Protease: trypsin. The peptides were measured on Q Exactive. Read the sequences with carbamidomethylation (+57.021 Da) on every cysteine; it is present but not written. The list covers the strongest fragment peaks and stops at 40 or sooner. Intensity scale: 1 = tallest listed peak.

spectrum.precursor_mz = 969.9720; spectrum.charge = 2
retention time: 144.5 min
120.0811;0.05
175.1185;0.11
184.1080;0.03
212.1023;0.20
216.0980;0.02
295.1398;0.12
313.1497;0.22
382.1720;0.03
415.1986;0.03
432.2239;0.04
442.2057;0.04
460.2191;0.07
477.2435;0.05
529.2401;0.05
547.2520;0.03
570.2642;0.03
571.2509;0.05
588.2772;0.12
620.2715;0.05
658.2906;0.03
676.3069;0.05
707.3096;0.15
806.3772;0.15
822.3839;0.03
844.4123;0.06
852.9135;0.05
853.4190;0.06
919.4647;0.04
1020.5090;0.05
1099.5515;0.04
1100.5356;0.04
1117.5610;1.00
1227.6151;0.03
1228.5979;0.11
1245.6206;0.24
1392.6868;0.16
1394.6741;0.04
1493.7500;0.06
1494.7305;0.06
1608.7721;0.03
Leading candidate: FSPNTFQPTIVSGSWDR
Assignment confidence: near certain
Other candidates: nothing close
Modified residues: none
Mass error: +1.2 ppm
Explained intensity: 87%
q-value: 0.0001
Observed mass: 1937.929 Da
Residues the ladder does not order: F1-S2, P3-T5, G13-D16
Peak annotations: 175.1185 is y1 | 620.2715 is y5 | 707.3096 is y6 | 806.3772 is y7 | 919.4647 is y8 | 1020.5090 is y9 | 1117.5610 is y10 | 1245.6206 is y11 | 1392.6868 is y12 | 852.9135 is y15^2 | 547.2520 is b5 | 822.3839 is b7 | 1099.5515 is y10-H2O | 1100.5356 is y10-NH3 | 1227.6151 is y11-H2O | 1228.5979 is y11-NH3 | 844.4123 is y15-NH3^2 | 529.2401 is b5-H2O | 676.3069 is b6-H2O | 184.1080 is internal PN-CO | 212.1023 is internal PN | 216.0980 is internal NT | 295.1398 is internal PNT-H2O | 313.1497 is internal PNT | 460.2191 is internal PNTF | 588.2772 is internal PNTFQ | 120.0811 is F immonium | 853.4190 is y15^2 isotope